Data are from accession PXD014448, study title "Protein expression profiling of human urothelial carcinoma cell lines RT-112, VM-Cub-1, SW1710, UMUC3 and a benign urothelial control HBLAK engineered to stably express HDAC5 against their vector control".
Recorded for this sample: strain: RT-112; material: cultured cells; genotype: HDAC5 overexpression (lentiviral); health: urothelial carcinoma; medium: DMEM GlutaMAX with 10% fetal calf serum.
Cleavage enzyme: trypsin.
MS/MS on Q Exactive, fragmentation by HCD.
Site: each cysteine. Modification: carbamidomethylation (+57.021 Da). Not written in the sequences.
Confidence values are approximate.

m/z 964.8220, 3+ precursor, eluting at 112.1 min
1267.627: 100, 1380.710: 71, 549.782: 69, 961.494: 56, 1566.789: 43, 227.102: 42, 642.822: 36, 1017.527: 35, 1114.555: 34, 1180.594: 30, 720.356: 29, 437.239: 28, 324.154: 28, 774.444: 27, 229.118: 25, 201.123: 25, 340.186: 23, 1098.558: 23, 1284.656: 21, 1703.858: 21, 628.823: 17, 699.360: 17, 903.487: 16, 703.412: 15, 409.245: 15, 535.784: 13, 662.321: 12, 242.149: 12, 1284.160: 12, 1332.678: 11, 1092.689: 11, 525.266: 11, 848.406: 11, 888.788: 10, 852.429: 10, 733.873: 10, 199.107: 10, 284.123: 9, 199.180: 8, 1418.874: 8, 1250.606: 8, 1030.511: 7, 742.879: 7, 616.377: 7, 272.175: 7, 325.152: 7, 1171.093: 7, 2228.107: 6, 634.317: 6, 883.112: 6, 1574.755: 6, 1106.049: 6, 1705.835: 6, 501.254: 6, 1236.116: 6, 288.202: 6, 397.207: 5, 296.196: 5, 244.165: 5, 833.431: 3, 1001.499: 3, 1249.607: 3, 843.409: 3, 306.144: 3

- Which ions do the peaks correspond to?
  288.20 is y2; 616.38 is y5; 703.41 is y6; 774.44 is y7; 903.49 is y8; 1017.53 is y9; 1180.59 is y10; 1267.63 is y11; 634.32 is y11^2; 1380.71 is y12; 1566.79 is y13; 1703.86 is y14; 852.43 is y14^2; 1030.51 is y17^2; 2228.11 is y19; 1114.56 is y19^2; 1171.09 is y20^2; 1332.68 is y23^2; 888.79 is y23^3; 229.12 is b2; 1249.61 is y11-H2O; 1250.61 is y11-NH3; 1106.05 is y19-NH3^2; 201.12 is a2; 199.11 is internal EP-CO; 227.10 is internal EP; 242.15 is internal LQ; 284.12 is internal PAD; 306.14 is internal EPP-H2O; 324.15 is internal EPP; 340.19 is internal PEL; 397.21 is internal LPAD; 437.24 is internal PPEL; 525.27 is internal PADLQ; 662.32 is internal PADLQH

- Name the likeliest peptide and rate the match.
  VEPPELPADLQHWISYNEASSQLLR
Confidence in the match: high